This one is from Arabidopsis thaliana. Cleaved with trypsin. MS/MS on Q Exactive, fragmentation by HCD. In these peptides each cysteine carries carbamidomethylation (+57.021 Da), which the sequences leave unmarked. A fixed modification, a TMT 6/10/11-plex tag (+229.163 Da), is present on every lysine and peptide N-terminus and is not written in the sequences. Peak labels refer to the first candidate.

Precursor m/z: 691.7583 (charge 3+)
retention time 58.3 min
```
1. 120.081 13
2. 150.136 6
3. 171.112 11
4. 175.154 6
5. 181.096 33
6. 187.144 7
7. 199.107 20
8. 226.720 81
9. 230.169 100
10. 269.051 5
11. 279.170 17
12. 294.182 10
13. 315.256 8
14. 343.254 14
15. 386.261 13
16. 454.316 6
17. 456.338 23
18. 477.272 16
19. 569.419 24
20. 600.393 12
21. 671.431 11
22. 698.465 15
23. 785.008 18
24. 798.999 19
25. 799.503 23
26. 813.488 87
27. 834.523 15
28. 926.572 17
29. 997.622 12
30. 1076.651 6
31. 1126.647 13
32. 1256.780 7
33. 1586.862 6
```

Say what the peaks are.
{"cleaved tag": 230.169, "b5": 813.488, "int(PT-H2O)": 181.096, "b3": 569.419, "b10++ isotope": 799.503, "b2": 456.338, "int(PT)": 199.107, "b10++": 798.999, "y2": 279.170, "b6": 926.572, "y4": 477.272, "y5": 834.523, "b4": 698.465, "b1": 343.254, "imm(F)": 120.081, "b8": 1126.647, "int(ELK)": 600.393, "b7": 997.622, "int(AELK)": 671.431, "int(PT-CO)": 171.112, "a1": 315.256, "y7": 1076.651}

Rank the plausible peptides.
LLIEDLAELKPTIF (confidence 99%)

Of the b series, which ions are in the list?
b1, b2, b3, b4, b5, b6, b7, b8 and b10.